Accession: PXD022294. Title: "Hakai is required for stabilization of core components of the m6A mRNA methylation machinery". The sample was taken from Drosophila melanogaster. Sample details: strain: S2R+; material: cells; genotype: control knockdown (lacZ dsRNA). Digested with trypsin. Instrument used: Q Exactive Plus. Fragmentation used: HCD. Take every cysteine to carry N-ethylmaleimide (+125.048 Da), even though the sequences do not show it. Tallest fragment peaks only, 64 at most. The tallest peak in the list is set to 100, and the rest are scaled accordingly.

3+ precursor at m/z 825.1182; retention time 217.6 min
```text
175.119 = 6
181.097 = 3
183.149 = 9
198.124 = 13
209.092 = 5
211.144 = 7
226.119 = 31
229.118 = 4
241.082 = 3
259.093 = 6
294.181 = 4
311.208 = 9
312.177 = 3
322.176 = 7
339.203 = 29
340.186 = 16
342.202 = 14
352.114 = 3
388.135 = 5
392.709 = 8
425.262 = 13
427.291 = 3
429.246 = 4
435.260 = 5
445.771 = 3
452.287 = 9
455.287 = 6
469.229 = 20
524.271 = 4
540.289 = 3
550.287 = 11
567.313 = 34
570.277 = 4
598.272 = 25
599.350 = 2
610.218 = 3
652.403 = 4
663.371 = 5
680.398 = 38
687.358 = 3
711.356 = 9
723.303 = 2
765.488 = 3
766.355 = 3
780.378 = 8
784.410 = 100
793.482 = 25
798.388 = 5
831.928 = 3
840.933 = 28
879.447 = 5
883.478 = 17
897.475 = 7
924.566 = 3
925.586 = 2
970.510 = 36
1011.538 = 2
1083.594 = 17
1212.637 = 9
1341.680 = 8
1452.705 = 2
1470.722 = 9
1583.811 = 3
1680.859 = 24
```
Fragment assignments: y1 +R 175.119, y2 +H 312.177, y3 +L 425.262, y4 +D 540.289, y5 +F 687.358, y6 +P 784.410, y6++ 392.709, y7 +V 883.478, y8 +S 970.510, y9 +L 1083.594, y10 +E 1212.637, y11 +E 1341.680, y12 +E 1470.722, y13 +I 1583.811, y14 +P 1680.859, y14++ 840.933, y15++ +I 897.475, y17++ +DL 1011.538, b2 +(+26.02)-QA 226.119, b3 +L 339.203, b4 +L 452.287, b5 +D 567.313, b6 +L 680.398, b7 +I 793.482, y12-H2O 1452.705, y14-H2O++ 831.928, b2-NH3 209.092, b3-NH3 322.176, b4-NH3 435.260, b5-NH3 550.287, b6-NH3 663.371, a2 198.124, a3 311.208, a6 652.403, a7 765.488, int. IP-CO 183.149, int. IP 211.144, int. LD 229.118, int. EE-H2O 241.082, int. EE 259.093, int. PIE 340.186, int. LLD 342.202, int. EEE 388.135, int. LLDL 455.287, int. PIEE 469.229, int. PIEEE 598.272, int. PIEEEL 711.356
Match: (+26.02)-QALLDLIPIEEELSVPFDLHR, 0.85; else something unlisted, 0.15
Error: +2.6 ppm
Cleavages seen: 19 of 20
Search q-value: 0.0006
Protein match: Drosophila dodeca-satellite protein 1 (Dp1, Q9U982)
Location: 986-1006
Measured neutral mass: 2472.333 Da